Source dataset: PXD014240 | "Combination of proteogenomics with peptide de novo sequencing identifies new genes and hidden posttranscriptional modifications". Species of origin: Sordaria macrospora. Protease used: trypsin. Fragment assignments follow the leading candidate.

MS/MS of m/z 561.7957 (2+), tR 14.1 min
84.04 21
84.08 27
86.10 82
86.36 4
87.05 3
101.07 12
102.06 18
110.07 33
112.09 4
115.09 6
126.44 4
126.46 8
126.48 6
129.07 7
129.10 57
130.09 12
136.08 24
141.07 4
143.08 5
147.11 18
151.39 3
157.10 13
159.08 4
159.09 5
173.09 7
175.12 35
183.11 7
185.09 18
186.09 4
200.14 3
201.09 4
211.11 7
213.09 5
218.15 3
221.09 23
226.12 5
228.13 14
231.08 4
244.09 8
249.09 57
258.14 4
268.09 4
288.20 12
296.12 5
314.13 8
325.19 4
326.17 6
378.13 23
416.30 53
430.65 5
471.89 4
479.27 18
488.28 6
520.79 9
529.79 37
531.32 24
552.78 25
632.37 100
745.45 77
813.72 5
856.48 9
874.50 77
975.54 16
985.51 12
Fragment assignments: 175.12 y1 +R, 288.20 y2 +L, 416.30 y3 +K, 531.32 y4 +D, 632.37 y5 +T, 745.45 y6 +I, 874.50 y7 +E, 975.54 y8 +T, 488.28 y8 2+, 249.09 b2 +M(ox)T, 378.13 b3 +E, 856.48 y7-H2O, 479.27 y8-H2O 2+, 185.09 b2-CH4SO, 231.08 b2-H2O, 314.13 b3-CH4SO, 221.09 a2, 529.79 prec-CH4SO 2+, 552.78 prec-H2O 2+, 84.04 imm. E-H2O, 84.08 imm. K-NH3, 86.10 imm. L/I, 102.06 imm. E, 112.09 imm. R-NH3
Proposed peptides:
#1 M(ox)TEITDKLR | confident
Molecular formula: C46H83N13O17S
Theoretical neutral mass: 1121.5751 Da
Precursor error: +1.6 ppm
Protein match: RuvB-like helicase (SMACR_12785, A0A8S8ZS99)
Taxon: Sordaria macrospora
Measured neutral mass: 1121.577 Da
Order not fixed by the main ion series: none